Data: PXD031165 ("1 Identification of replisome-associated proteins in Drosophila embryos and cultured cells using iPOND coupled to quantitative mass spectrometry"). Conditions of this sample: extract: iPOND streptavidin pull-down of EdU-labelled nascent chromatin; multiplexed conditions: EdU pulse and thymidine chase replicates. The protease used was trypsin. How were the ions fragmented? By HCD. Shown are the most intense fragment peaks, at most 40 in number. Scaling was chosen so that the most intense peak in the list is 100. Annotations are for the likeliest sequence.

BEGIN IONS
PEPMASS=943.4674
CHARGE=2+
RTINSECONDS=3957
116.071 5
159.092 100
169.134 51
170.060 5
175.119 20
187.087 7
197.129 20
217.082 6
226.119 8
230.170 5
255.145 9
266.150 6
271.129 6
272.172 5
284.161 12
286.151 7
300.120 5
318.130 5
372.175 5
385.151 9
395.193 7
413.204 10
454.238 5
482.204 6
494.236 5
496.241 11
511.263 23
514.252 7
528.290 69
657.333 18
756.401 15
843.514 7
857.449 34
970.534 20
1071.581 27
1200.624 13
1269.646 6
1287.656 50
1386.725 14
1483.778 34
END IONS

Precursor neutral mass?
Neutral mass: 1884.920 Da; formula: (m/z − 1.00728) × 2.

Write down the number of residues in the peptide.
A total of 16 residues.

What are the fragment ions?
imm. W (159.09), y4+ (528.29), internal PV-CO (169.13), y11+ (1287.66), y7+ (857.45), y13+ (1483.78), y9+ (1071.58), y4-NH3+ (511.26), y8+ (970.53), internal PV (197.13), y1+ (175.12), y5+ (657.33), y6+ (756.40), y12+ (1386.73), y10+ (1200.62), internal PVS (284.16), internal PVSE (413.20), b3-H2O+ (385.15), internal PQ (226.12), internal PVSET (514.25), y2-NH3+ (286.15), internal PVS-H2O (266.15), y11-H2O+ (1269.65), b2+ (217.08), b4-H2O+ (482.20), internal SET (318.13), internal SET-H2O (300.12)

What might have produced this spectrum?
ESWPVSETLTVEPQQR
Probability: 99%
Alternatives: none found

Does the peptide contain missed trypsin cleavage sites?
None.

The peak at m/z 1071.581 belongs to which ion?
Ion y9+ is the peak at m/z 1071.581: the last 9 residues (TLTVEPQQR), charge 1+.

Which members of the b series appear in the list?
b2.

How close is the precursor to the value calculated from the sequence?
A theoretical m/z of 943.4682 puts the error at -0.8 ppm.